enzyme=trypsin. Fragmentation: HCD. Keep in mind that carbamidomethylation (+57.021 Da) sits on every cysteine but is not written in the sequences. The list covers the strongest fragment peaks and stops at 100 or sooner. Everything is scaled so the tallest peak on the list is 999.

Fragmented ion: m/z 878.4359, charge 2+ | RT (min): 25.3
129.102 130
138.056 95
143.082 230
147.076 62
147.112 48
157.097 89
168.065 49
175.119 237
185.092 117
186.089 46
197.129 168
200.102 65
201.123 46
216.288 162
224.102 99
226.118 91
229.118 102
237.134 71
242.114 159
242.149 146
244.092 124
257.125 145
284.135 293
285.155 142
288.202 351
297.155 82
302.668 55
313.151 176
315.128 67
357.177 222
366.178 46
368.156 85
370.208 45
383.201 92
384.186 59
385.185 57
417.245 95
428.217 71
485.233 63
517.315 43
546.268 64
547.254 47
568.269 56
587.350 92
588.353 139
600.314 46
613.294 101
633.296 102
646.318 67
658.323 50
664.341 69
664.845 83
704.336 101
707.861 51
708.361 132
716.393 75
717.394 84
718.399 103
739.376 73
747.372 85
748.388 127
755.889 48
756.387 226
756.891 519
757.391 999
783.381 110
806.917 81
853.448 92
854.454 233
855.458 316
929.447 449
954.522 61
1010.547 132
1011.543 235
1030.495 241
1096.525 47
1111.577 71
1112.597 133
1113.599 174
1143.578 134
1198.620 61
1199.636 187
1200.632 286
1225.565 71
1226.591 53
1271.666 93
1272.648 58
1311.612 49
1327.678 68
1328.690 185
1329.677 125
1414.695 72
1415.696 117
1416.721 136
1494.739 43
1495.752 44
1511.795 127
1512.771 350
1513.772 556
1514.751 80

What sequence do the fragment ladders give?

Precursor m/z 878.4359 at 2+ works out to 1754.857 Da neutral mass.

y series | from C-terminus | start H2O + H+ (19.018):
y1 147.076: +128.058 = Q
y2 284.135: +137.059 = H
y3 383.201: +99.066 = V
y4 546.268: +163.067 = Y
y5 633.296: +87.028 = S
y6 704.336: +71.040 = A
y8 929.447: +225.111 = a mass that would fit P + Q
y9 1030.495: +101.048 = T
y10 1143.578: +113.083 = L/I
Remaining mass between the last y ion and MH+: 612.29 = a stretch that the mass alone does not identify

Series: b; read from: N-terminus; start: a proton (1.007):
b2 229.118: +228.111 = a mass that would fit D + L/I, or E + V, or M + P
b3 357.177: +128.059 = Q
b4 428.217: +71.040 = A
b5 485.233: +57.016 = G
b6 613.294: +128.061 = Q

Together the steps give [228.111]QAGQLT[225.111]ASYVHQ, with each open stretch written as its mass. L is written for L/I.

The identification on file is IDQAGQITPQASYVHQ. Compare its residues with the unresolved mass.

The gap of 228.111 is ID, calculated 228.111.
The gap of 225.111 is PQ, calculated 225.111.
Its calculated mass is 1754.859 Da, and the precursor gives 1754.857.

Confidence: 99%
Fragment matches: 929.447 [y8] | 284.135 [y2] | 1030.495 [y9] | 357.177 [b3] | 1143.578 [y10] | 708.361 [b7-H2O] | 229.118 [b2] | 633.296 [y5] | 613.294 [b6] | 704.336 [y6] | 383.201 [y3] | 428.217 [b4] | 546.268 [y4] | 485.233 [b5] | 147.076 [y1] | 201.123 [a2] | 366.178 [y3-NH3]